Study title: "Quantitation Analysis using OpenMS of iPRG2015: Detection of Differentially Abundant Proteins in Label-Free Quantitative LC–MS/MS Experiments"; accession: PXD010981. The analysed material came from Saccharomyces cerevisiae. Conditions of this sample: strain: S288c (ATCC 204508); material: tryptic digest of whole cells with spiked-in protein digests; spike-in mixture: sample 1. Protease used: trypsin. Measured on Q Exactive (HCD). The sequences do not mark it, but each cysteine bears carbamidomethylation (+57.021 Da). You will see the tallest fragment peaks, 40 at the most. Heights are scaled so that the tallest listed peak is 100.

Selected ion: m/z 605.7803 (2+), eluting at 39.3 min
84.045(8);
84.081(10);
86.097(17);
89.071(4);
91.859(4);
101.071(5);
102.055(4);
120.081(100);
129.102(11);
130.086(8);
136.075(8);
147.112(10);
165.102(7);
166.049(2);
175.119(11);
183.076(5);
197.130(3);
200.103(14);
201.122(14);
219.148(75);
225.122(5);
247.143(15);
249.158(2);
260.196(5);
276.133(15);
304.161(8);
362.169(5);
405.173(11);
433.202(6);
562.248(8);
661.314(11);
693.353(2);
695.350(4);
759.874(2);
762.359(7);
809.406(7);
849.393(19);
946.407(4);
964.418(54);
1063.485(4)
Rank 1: FVDSTVEEER [very strong]
Calculated mass: 1209.5513 Da
Precursor error: -4.4 ppm
Intensity explained: 68%
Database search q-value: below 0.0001
Species: Saccharomyces cerevisiae
Stretches of unproven order: none
Fragment matches: 84.05 is immonium E-H2O, 102.06 is immonium E, 120.08 is immonium F, 175.12 is y1, 201.12 is TV internal, 219.15 is a2, 247.14 is b2, 304.16 is y2, 362.17 is b3, 433.20 is y3, 562.25 is y4, 661.31 is y5, 762.36 is y6, 849.39 is y7, 946.41 is y8-H2O, 964.42 is y8, 1063.49 is y9